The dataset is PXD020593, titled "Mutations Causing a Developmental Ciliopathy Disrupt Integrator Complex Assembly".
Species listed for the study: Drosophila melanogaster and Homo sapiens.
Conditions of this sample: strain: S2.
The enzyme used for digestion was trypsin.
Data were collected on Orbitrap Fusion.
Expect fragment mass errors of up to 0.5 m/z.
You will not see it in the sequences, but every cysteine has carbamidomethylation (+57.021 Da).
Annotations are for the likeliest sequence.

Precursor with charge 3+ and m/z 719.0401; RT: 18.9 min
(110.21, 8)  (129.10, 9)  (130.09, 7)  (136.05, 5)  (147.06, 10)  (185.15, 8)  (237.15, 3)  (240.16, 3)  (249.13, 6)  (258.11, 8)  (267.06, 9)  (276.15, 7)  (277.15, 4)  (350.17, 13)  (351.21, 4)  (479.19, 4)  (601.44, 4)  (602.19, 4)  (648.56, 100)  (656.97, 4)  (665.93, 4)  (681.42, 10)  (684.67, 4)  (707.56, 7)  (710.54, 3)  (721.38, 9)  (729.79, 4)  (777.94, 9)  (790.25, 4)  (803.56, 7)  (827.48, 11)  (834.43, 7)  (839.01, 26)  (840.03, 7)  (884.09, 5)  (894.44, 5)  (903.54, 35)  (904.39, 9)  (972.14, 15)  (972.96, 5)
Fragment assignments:
147.06: y1
276.15: y2
601.44: y10++
729.79: y12++
803.56: y13++
839.01: y14++
903.54: y15++
972.14: y16++
681.42: y17+++
350.17: b3
479.19: b4
240.16: b4++
827.48: b14++
884.09: b15++
129.10: y1-H2O
258.11: y2-H2O
894.44: y15-H2O++
185.15: a2
110.21: Imm-H
351.21: b3 isotope
Candidate: LVHEAFEQPSRTEELLEK - 0.99
Calculated mass: 2154.0957 Da; Explained intensity: 48%; Bond coverage: 11 of 17; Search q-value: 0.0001; Source protein: Coatomer subunit epsilon (epsilonCOP, Q9Y0Y5); Precursor neutral mass: 2154.098 Da